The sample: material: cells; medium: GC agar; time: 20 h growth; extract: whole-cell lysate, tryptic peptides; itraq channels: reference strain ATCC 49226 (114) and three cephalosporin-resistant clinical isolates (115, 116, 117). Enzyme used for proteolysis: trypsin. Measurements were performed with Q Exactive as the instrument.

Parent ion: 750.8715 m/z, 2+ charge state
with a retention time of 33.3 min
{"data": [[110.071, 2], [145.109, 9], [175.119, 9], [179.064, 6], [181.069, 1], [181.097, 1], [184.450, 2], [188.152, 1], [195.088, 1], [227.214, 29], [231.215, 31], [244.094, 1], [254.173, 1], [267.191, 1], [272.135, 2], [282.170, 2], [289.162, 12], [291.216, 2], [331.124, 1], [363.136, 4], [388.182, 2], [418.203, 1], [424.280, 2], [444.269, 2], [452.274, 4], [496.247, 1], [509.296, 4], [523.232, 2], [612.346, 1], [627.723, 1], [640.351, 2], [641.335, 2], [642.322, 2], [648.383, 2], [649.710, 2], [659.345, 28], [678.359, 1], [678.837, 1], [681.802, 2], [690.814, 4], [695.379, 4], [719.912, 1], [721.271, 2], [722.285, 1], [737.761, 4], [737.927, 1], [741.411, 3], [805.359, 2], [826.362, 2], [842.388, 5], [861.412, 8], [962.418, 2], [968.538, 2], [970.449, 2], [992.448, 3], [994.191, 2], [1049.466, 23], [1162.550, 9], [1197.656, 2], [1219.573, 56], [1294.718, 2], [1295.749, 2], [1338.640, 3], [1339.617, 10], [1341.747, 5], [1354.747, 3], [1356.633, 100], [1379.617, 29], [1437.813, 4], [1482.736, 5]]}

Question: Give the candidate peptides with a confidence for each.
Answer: {"(itraq4)-HGLGMSDQIENR": 0.99}

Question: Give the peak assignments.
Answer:
1219.573 y11
659.345 y5
1049.466 y9
289.162 y2
1162.550 y10
175.119 y1
145.109 tag ion
861.412 y7
842.388 b7
452.274 b3
509.296 b4
992.448 y8
642.322 y5-NH3
641.335 y5-H2O
970.449 b8
424.280 a3
282.170 b1
272.135 y2-NH3
110.071 imm. H
331.124 SDQ internal
418.203 y3
254.173 a1

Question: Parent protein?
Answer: Argininosuccinate synthase (argG, Q5F5G5), residues 274 to 285.

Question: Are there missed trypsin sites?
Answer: No missed sites.